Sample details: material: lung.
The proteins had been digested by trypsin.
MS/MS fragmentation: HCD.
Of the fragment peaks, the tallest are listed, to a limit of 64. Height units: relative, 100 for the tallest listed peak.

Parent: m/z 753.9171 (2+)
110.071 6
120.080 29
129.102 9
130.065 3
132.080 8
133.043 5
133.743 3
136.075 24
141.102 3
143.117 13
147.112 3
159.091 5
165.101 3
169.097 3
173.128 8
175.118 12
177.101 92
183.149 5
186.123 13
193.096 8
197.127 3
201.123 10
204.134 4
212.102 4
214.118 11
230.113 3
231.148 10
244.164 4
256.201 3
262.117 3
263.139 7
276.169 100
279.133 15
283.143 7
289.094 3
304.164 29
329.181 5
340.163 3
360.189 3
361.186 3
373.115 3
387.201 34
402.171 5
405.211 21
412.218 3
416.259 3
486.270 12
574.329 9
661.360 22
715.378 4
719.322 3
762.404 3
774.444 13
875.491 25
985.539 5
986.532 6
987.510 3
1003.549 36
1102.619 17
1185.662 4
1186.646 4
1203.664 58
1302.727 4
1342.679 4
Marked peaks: y1 = 175.118, y4 = 416.259, y6 = 574.329, y7 = 661.360, y8 = 774.444, y9 = 875.491, y10 = 1003.549, y11 = 1102.619, y12 = 1203.664, y13 = 1302.727, b2 = 304.164, b3 = 405.211, y10-H2O = 985.539, y12-H2O = 1185.662, y12-NH3 = 1186.646, b3-H2O = 387.201, b4-H2O = 486.270, b6-H2O = 715.378, a1 = 177.101, a2 = 276.169, internal-VT-CO = 173.128, internal-VT = 201.123, internal-QT-H2O = 212.102, internal-QT = 230.113, internal-TVQ = 329.181, imm. F = 120.080
What it could be:
- [+57.0215]-FVTVQTISGTGALR, probability 0.80
Neutral mass: 1505.820 Da